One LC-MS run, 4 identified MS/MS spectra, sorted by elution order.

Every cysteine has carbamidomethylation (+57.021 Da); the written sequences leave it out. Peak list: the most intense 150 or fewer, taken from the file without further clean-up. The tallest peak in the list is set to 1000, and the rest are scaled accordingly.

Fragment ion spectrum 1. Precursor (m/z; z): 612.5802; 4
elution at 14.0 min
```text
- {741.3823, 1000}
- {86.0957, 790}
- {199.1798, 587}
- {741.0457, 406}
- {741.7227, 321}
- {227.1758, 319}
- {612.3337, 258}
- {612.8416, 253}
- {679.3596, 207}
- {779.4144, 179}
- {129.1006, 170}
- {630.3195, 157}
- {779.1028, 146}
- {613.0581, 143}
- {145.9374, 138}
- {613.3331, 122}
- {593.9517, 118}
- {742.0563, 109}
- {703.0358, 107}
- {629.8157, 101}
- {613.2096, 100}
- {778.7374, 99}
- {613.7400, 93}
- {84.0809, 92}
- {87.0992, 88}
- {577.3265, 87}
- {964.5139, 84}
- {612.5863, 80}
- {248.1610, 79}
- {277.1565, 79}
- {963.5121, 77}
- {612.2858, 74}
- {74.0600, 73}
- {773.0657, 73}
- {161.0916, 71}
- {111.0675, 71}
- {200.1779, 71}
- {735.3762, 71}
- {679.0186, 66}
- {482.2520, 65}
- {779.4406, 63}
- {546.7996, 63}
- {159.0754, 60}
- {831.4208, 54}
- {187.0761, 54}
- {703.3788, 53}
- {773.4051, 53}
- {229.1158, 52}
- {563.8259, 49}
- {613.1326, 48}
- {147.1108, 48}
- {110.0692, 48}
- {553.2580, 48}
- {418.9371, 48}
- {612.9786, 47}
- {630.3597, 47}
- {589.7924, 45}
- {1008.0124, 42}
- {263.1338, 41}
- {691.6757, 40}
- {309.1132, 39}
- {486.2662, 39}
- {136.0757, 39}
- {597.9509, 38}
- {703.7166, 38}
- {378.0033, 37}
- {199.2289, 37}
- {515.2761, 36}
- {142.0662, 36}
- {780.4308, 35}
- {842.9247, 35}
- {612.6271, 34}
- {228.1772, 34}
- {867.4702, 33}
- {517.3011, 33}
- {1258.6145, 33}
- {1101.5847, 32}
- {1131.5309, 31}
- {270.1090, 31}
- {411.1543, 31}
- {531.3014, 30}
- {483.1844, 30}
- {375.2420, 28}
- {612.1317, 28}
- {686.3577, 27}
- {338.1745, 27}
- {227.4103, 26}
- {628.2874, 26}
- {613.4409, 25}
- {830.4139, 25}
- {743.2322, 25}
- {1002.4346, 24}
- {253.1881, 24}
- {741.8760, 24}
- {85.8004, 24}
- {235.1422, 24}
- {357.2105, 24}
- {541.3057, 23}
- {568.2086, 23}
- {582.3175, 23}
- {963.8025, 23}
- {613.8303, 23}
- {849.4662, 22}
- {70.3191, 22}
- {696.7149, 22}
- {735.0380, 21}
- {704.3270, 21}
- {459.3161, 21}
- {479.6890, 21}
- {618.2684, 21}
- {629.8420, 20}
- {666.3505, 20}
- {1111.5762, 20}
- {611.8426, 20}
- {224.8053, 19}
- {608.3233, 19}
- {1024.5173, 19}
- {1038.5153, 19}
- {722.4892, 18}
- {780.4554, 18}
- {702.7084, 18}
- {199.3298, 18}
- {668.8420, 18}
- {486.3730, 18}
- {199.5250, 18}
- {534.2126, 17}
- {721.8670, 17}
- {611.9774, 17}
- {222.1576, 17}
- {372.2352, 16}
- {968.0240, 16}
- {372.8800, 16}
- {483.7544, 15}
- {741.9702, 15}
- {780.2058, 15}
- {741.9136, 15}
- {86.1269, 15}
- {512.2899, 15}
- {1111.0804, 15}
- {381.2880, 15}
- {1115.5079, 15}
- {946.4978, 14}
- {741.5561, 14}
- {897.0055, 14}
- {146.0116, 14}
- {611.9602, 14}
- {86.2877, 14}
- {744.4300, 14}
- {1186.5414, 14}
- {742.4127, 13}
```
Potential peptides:
  IIDATSSGPKEEKKPSLYENIK - fairly high, 90%
Chemical formula: C108H179N27O37
Intensity explained: 48%
Cleavages seen: 8 of 21
Order not shown by the fragments: T5-K14, P15-S16, Y18-I21
Peak annotations: {"147.1108": "y1", "74.0600": "y1^2+", "666.3505": "y5", "779.4144": "y6", "963.5121": "y8", "482.2520": "y8^2+", "679.0186": "y18^3+", "702.7084": "y19^3+", "1111.0804": "y20^2+", "741.0457": "y20^3+", "778.7374": "y21^3+", "227.1758": "b2", "129.1006": "y1-H2O", "357.2105": "y3-NH3", "946.4978": "y8-NH3", "964.5139": "b18-NH3^2+", "199.1798": "a2", "608.3233": "precursor-NH3^4+", "515.2761": "int KEEK", "612.3337": "int PKEEK", "84.0809": "imm(K-NH3)", "86.0957": "imm(L/I)", "136.0757": "imm(Y)", "87.0992": "imm(L/I) isotope", "228.1772": "b2 isotope", "741.3823": "y20^3+ isotope", "741.7227": "y20^3+ 2nd isotope", "1111.5762": "y20^2+ isotope"}

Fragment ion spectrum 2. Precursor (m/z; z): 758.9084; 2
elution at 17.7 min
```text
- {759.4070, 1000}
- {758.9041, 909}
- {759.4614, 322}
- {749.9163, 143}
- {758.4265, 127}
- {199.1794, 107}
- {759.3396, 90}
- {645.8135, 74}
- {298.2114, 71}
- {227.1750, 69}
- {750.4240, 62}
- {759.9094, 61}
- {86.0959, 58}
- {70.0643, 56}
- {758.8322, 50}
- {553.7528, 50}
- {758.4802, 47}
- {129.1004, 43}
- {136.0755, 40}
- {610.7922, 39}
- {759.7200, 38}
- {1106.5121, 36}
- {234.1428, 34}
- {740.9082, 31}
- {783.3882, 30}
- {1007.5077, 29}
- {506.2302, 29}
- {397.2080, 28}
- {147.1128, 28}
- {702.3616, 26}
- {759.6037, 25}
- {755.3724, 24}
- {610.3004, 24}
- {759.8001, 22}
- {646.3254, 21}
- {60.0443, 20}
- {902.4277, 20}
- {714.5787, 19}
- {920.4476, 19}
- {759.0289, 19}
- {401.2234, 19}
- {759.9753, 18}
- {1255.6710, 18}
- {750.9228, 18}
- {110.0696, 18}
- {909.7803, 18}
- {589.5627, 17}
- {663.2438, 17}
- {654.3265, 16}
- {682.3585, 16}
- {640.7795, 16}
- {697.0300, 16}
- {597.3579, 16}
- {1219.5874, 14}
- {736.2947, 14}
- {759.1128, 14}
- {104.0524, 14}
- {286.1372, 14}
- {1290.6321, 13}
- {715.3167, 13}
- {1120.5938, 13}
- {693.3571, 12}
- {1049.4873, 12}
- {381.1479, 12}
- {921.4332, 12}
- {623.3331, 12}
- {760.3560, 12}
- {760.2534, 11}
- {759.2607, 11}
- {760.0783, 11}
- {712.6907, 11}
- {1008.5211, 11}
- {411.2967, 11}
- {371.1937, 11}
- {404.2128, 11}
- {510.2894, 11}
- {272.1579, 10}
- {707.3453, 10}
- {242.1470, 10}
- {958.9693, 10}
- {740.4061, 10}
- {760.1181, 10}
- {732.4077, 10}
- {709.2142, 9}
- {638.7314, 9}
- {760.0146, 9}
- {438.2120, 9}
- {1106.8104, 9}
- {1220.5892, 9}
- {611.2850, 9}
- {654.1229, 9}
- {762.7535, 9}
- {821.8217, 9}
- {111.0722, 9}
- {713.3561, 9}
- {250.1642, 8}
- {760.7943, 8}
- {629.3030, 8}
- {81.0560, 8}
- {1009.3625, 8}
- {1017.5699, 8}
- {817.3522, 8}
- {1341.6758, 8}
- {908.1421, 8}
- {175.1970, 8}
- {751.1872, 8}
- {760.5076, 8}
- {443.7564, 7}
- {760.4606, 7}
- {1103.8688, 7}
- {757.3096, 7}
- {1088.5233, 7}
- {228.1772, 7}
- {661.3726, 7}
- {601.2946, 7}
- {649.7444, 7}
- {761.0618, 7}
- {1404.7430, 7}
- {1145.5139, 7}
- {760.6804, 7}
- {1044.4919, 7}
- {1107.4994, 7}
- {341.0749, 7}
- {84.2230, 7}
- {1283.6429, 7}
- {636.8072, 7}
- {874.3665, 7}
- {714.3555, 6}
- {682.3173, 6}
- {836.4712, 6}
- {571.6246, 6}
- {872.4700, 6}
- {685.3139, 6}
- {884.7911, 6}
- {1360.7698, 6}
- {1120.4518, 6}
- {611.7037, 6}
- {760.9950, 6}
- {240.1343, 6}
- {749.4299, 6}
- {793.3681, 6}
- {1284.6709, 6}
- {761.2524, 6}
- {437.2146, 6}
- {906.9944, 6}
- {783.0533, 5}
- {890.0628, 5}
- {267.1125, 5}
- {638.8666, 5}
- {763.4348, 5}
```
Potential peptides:
  LIALGEHTGDLYSK - fairly high, 90%
Chemical formula: C68H109N17O22
Intensity explained: 39%
Cleavages seen: 11 of 13
Order not shown by the fragments: T8-D10
Peak annotations: {"147.1128": "y1", "234.1428": "y2", "397.2080": "y3", "510.2894": "y4", "783.3882": "y7", "920.4476": "y8", "1049.4873": "y9", "1106.5121": "y10", "553.7528": "y10^2+", "1219.5874": "y11", "610.3004": "y11^2+", "1290.6321": "y12", "645.8135": "y12^2+", "702.3616": "y13^2+", "227.1750": "b2", "298.2114": "b3", "411.2967": "b4", "597.3579": "b6", "1007.5077": "b10", "1120.5938": "b11", "1283.6429": "b12", "129.1004": "y1-H2O", "902.4277": "y8-H2O", "601.2946": "y11-H2O^2+", "636.8072": "y12-H2O^2+", "693.3571": "y13-H2O^2+", "199.1794": "a2", "1255.6710": "a12", "758.9041": "precursor^2+", "242.1470": "int ALG", "286.1372": "int GDL", "371.1937": "int ALGE", "437.2146": "int LGEH", "60.0443": "imm(S)", "86.0959": "imm(L/I)", "110.0696": "imm(H)", "136.0755": "imm(Y)", "228.1772": "b2 isotope", "1220.5892": "y11 isotope"}

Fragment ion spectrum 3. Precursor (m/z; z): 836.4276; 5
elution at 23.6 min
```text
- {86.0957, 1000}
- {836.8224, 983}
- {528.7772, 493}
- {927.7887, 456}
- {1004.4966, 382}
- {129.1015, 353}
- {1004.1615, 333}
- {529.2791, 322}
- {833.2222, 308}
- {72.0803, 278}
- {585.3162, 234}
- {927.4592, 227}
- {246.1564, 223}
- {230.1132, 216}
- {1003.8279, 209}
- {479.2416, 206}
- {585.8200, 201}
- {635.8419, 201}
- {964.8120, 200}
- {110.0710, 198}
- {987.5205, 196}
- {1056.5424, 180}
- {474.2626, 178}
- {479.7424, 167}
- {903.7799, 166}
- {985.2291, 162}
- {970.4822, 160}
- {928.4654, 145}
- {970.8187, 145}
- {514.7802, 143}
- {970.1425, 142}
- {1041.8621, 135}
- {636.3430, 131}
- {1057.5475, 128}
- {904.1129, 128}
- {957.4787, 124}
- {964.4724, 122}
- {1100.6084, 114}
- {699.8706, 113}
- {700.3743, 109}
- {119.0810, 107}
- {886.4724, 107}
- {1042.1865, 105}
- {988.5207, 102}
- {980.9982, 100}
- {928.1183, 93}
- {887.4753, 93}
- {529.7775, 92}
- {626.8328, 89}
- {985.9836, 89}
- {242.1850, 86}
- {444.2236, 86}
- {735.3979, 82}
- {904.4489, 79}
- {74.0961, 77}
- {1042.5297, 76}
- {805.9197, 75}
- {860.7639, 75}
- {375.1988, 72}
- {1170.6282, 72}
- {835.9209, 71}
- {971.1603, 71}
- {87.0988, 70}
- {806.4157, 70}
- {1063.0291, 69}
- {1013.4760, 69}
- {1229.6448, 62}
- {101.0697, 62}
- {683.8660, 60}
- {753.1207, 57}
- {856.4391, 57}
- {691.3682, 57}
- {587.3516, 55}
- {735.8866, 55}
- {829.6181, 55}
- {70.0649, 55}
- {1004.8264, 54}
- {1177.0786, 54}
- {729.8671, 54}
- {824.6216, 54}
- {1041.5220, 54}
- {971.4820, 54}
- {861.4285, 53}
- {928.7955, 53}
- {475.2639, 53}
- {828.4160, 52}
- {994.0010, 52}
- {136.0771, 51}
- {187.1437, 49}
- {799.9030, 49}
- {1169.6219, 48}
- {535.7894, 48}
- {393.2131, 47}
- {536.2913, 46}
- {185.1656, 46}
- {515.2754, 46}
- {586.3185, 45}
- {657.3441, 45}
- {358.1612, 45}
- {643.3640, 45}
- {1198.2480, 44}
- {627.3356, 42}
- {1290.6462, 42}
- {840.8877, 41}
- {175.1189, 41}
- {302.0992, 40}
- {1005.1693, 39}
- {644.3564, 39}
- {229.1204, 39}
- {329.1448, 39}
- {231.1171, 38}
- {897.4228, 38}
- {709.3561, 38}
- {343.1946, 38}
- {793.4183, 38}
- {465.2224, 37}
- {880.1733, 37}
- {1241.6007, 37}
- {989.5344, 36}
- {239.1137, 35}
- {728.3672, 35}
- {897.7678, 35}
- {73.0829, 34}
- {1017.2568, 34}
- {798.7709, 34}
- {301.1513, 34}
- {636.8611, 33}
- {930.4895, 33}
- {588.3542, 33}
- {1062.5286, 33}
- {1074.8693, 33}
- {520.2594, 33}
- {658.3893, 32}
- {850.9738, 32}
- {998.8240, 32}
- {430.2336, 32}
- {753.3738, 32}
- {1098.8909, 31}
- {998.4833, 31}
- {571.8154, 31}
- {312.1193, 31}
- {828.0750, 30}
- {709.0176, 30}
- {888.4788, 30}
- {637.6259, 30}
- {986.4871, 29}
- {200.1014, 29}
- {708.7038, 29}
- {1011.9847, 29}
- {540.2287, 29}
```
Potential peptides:
  IKYTHNEAVITQAEVEEVHQFTPFHEITGGNAIVEAR - high, 99%
Chemical formula: C186H285N51O59
Intensity explained: 66%
Cleavages seen: 24 of 36
Order not shown by the fragments: I1-K2, Y3-H5, N6-A8, V15-V18, Q20-F21, P23-F24, G29-N31
Peak annotations: {"175.1189": "y1", "246.1564": "y2", "375.1988": "y3", "474.2626": "y4", "587.3516": "y5", "658.3893": "y6", "886.4724": "y9", "987.5205": "y10", "1100.6084": "y11", "1229.6448": "y12", "683.8660": "y13^2+", "805.9197": "y15^2+", "856.4391": "y16^2+", "994.0010": "y18^2+", "1062.5286": "y19^2+", "1290.6462": "y23^2+", "860.7639": "y23^3+", "903.7799": "y24^3+", "927.4592": "y25^3+", "970.1425": "y26^3+", "1003.8279": "y27^3+", "1041.5220": "y28^3+", "242.1850": "b2", "643.3640": "b5", "957.4787": "b8", "479.2416": "b8^2+", "1056.5424": "b9", "528.7772": "b9^2+", "1169.6219": "b10", "585.3162": "b10^2+", "635.8419": "b11^2+", "699.8706": "b12^2+", "735.3979": "b13^2+", "799.9030": "b14^2+", "229.1204": "y4-NH3^2+", "520.2594": "b9-NH3^2+", "626.8328": "b11-H2O^2+", "691.3682": "b12-NH3^2+", "200.1014": "int QA", "230.1132": "int TQ", "239.1137": "int TH", "301.1513": "int TQA", "329.1448": "int QAE", "343.1946": "int ITQ", "358.1612": "int EVE", "393.2131": "int KYT", "70.0649": "imm(P)", "72.0803": "imm(V)", "86.0957": "imm(L/I)", "101.0697": "imm(Q)", "110.0710": "imm(H)", "136.0771": "imm(Y)", "73.0829": "imm(V) isotope", "87.0988": "imm(L/I) isotope", "231.1171": "int TQ isotope", "475.2639": "y4 isotope", "479.7424": "b8^2+ isotope", "529.2791": "b9^2+ isotope", "529.7775": "b9^2+ 2nd isotope", "585.8200": "b10^2+ isotope", "586.3185": "b10^2+ 2nd isotope", "588.3542": "y5 isotope", "627.3356": "b11-H2O^2+ isotope", "636.3430": "b11^2+ isotope", "700.3743": "b12^2+ isotope", "806.4157": "y15^2+ isotope", "887.4753": "y9 isotope", "888.4788": "y9 2nd isotope", "904.1129": "y24^3+ isotope", "904.4489": "y24^3+ 2nd isotope", "927.7887": "y25^3+ isotope", "928.1183": "y25^3+ 2nd isotope", "970.4822": "y26^3+ isotope", "970.8187": "y26^3+ 2nd isotope", "971.1603": "y26^3+ 3rd isotope", "988.5207": "y10 isotope", "1004.1615": "y27^3+ isotope", "1004.4966": "y27^3+ 2nd isotope", "1004.8264": "y27^3+ 3rd isotope", "1041.8621": "y28^3+ isotope", "1057.5475": "b9 isotope", "1063.0291": "y19^2+ isotope"}

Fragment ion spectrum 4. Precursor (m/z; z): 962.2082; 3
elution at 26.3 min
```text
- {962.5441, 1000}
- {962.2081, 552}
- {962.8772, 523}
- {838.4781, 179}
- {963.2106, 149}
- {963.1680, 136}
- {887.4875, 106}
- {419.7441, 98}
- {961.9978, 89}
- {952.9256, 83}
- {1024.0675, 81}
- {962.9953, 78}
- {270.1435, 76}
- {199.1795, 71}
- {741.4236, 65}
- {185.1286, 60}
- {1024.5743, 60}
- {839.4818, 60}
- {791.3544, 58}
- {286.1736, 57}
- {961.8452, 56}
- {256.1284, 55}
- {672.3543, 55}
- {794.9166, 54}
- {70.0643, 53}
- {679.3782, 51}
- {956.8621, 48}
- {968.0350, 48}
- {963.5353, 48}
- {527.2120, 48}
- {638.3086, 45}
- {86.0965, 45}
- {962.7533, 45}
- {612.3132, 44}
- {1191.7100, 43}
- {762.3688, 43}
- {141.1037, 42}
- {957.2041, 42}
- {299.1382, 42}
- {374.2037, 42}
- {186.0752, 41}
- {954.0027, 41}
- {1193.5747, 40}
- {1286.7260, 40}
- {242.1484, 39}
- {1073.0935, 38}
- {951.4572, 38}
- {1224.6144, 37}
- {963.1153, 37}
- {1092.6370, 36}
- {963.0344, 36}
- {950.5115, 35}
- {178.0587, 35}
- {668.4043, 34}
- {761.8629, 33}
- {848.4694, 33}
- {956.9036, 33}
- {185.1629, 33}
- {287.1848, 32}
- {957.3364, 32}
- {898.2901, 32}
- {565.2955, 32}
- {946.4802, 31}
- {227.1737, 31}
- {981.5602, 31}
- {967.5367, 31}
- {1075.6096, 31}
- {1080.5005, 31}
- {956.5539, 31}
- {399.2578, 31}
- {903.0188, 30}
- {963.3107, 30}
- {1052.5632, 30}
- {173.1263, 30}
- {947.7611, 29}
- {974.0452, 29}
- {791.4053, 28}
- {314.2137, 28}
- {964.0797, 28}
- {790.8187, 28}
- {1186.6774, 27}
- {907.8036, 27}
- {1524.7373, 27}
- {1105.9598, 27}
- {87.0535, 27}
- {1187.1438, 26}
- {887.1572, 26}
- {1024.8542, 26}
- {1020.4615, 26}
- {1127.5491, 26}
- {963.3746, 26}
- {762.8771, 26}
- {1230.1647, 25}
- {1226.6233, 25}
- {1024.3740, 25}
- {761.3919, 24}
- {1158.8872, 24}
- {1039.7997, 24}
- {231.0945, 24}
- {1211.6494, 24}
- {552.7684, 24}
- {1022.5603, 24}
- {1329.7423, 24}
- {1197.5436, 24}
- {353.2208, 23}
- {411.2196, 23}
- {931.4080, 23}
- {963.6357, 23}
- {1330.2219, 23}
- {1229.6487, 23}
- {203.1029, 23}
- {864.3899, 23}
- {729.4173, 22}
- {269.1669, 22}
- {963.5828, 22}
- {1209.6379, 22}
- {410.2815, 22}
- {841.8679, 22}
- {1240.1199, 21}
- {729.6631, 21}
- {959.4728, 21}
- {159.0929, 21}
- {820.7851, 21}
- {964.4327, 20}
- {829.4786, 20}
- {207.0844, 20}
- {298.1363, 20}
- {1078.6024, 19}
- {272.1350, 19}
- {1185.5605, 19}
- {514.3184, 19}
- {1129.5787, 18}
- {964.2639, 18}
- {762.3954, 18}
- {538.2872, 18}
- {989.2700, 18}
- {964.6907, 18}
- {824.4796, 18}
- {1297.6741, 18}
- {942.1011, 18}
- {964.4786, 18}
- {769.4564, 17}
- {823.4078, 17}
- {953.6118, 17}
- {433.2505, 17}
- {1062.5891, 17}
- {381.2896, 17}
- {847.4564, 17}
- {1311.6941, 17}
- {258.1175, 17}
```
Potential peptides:
  LLSISNTLHLVSPAKTEEIPPLIENR - fairly high, 90%
Chemical formula: C129H218N34O40
Intensity explained: 45%
Cleavages seen: 12 of 25
Order not shown by the fragments: N6-T7, L8-L10, S12-T16, P21-R26
Peak annotations: {"741.4236": "y6", "838.4781": "y7", "419.7441": "y7^2+", "1209.6379": "y10", "847.4564": "y15^2+", "1078.6024": "y19^2+", "1229.6487": "y22^2+", "1329.7423": "y24^2+", "227.1737": "b2", "314.2137": "b3", "514.3184": "b5", "729.4173": "b7", "1092.6370": "b10", "1191.7100": "b11", "903.0188": "b17^2+", "967.5367": "b18^2+", "1024.0675": "b19^2+", "272.1350": "y2-NH3", "1062.5891": "y9-H2O", "824.4796": "b8-H2O", "1075.6096": "b10-NH3", "829.4786": "b16-H2O^2+", "199.1795": "a2", "962.2081": "precursor^3+", "256.1284": "int SPA", "70.0643": "imm(P)", "86.0965": "imm(L/I)", "839.4818": "y7 isotope", "962.5441": "precursor^3+ isotope", "962.8772": "precursor^3+ 2nd isotope", "968.0350": "b18^2+ isotope", "1024.5743": "b19^2+ isotope"}

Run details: The digest was prepared with trypsin. Spectra were acquired by CID fragmentation.